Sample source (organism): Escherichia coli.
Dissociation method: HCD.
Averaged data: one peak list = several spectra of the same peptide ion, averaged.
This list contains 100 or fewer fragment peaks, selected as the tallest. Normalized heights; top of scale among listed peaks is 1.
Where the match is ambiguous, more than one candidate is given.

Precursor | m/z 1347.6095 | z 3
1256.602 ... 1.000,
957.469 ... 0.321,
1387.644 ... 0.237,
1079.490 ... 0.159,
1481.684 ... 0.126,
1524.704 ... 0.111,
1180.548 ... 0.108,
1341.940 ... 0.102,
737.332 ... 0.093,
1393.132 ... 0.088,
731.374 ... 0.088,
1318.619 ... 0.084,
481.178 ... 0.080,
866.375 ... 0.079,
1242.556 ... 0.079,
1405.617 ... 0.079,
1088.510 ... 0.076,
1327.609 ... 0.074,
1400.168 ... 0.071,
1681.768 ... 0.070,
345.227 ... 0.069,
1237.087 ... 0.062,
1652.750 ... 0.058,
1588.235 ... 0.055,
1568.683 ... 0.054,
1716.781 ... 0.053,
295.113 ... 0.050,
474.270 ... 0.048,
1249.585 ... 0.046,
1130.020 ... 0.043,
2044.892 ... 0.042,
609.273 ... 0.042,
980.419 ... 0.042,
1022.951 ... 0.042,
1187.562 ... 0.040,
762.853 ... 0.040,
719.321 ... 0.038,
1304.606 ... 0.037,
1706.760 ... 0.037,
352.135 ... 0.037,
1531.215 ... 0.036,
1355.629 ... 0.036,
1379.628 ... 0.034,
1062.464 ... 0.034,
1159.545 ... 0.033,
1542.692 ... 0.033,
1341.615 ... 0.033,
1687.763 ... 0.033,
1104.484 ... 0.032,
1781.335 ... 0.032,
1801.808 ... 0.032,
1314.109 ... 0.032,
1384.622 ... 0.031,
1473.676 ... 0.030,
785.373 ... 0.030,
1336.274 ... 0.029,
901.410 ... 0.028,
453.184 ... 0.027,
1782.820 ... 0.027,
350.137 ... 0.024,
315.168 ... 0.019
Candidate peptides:
#1 MYGEKQENVYYYITTLNENYHMPAMPEGAEEGIR, almost certain
Formula: C178H262N44O58S3 | Calculated monoisotopic mass: 4039.8067 Da | Matched intensity: 91% | Source protein: Pyruvate dehydrogenase E1 component (aceE, P0AFG8) | Residues: 678-711
Identified fragments: 295.11 is b2, 315.17 is int GEK, 345.23 is y3, 350.14 is int YGE, 352.14 is b3, 453.18 is a4, 474.27 is y4, 481.18 is b4, 609.27 is b5, 719.32 is b6-H2O, 731.37 is y7, 737.33 is b6, 762.85 is y14 2+, 866.38 is b7, 901.41 is y16 2+, 957.47 is y9, 980.42 is b8, 1022.95 is y18 2+, 1062.46 is b9-NH3, 1079.49 is b9, 1088.51 is y10, 1130.02 is y20 2+, 1159.55 is y11, 1180.55 is y21 2+, 1237.09 is y22 2+, 1242.56 is b10, 1249.59 is y32 3+, 1256.60 is y12, 1318.62 is y23 2+, 1327.61 is b21 2+, 1341.62 is p-H2O 3+, 1341.94 is p-NH3 3+, 1384.62 is b22-NH3 2+, 1387.64 is y13, 1393.13 is b22 2+, 1405.62 is b11, 1481.68 is y25 2+, 1524.70 is y14, 1531.22 is y26 2+, 1542.69 is b25 2+, 1568.68 is b12, 1588.24 is y27 2+, 1652.75 is y28 2+, 1681.77 is b13, 1687.76 is y15, 1716.78 is y29 2+, 1782.82 is b14, 1801.81 is y16, 2044.89 is y18